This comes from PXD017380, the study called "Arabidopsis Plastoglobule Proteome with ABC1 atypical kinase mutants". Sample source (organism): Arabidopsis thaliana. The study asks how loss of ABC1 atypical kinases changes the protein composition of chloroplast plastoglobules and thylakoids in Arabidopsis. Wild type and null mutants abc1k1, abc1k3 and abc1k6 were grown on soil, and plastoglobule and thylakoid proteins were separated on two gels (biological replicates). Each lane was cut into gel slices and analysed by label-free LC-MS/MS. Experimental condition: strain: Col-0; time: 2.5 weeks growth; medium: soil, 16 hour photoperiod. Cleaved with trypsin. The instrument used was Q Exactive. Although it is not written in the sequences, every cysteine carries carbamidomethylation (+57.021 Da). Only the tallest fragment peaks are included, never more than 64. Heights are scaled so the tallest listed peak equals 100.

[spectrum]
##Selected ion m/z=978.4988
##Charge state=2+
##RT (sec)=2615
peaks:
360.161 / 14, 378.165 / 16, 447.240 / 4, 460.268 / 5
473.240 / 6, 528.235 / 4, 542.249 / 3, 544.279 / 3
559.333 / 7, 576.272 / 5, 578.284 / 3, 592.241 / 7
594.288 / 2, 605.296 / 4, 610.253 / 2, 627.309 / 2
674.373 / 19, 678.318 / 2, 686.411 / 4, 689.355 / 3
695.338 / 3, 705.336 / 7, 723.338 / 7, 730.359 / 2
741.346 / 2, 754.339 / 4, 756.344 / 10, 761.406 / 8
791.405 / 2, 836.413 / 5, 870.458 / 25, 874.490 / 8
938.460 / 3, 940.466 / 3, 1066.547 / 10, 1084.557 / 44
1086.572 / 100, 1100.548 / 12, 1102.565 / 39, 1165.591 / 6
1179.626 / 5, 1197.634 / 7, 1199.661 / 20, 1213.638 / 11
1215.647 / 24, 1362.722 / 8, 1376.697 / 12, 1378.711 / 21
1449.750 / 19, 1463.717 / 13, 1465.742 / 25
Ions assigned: 378.165 b3 | 473.240 b4-H2O | 578.284 b5 | 674.373 y6 | 723.338 b6-H2O | 741.346 b6 | 761.406 y7 | 836.413 b7-H2O | 874.490 y8 | 1084.557 y10-H2O | 1102.565 y10 | 1197.634 y11-H2O | 1215.647 y11 | 1378.711 y12 | 1465.742 y13
Putative IDs:
1) FETLSYLP[+15.9949]DLSDVELAK [leaning, 75%]
2) something else [doubtful, 25%]
Neutral mass: 1954.983 Da